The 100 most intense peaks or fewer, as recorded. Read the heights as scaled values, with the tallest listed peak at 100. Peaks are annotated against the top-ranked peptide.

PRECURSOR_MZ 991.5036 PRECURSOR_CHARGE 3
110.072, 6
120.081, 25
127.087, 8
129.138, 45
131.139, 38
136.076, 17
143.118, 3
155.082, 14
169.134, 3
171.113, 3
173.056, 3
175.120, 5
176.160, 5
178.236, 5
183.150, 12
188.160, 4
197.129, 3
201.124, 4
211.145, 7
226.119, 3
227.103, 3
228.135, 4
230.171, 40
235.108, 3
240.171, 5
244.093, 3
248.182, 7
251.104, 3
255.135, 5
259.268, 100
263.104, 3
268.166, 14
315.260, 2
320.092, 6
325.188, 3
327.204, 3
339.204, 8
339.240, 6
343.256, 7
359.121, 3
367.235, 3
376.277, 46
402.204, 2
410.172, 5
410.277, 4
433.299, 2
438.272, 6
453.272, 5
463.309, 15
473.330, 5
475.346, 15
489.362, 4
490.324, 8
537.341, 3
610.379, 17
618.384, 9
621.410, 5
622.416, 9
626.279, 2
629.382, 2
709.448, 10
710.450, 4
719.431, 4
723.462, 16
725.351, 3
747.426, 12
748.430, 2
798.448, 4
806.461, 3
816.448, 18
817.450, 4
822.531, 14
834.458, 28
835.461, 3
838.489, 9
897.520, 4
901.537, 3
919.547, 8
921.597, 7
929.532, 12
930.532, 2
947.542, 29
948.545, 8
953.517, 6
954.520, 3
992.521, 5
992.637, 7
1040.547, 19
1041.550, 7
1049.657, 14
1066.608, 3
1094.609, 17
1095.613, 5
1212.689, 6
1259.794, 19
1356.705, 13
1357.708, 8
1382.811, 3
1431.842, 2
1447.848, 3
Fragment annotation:
y1 +K[TMT6plex]: 376.277
y2 +V: 475.346
y3 +F: 622.416
y4 +S: 709.448
y5 +E: 838.489
y6 +D: 953.517
y7 +S: 1040.547
b1 +[TMT6plex]-L: 343.256
b2 +F: 490.324
b3 +Q: 618.384
b4 +E: 747.426
b5 +S: 834.458
b6 +L: 947.542
b7 +F: 1094.609
b9 +FD: 1356.705
b5-18: 816.448
b6-18: 929.532
a1: 315.260
a4: 719.431
a5: 806.461
a6: 919.547
int GGI: 228.135
int ADG: 244.093
int FFD: 410.172
imm. F: 120.081
imm. Y: 136.076
cleaved tag: 230.171
reporter: 129.138
reporter: 131.139
y4+i: 710.450
b4+i: 748.430
b5-18+i: 817.450
b5+i: 835.461
b6-18+i: 930.532
b6+i: 948.545
y6+i: 954.520
y7+i: 1041.550
b7+i: 1095.613
b9+i: 1357.708
Rank 1: [TMT6plex]-LFQESLFFDYADGGISDESFVK[TMT6plex]
Match probability: 0.99
PTMs: a TMT 6/10/11-plex tag on the N-terminus and a TMT 6/10/11-plex tag on K22 | Formula: C133[13C]8H204N26[15N]2O42 | Theoretical neutral mass: 2971.4897 Da | Precursor error: -0.2 ppm | Matched intensity: 53% | Backbone bonds with an ion: 15 of 21 | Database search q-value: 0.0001 | Source protein: Uncharacterized protein YhzB (yhzB, O31588) | Position in protein: 41-62 | Observed mass: 2971.489 Da | Residues the ladder does not order: F8-D9, Y10-I15

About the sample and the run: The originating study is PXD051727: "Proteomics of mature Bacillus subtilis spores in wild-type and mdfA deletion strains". Source organism: Bacillus subtilis PY79. The proteins underwent trypsin digestion. Acquired on Orbitrap Fusion.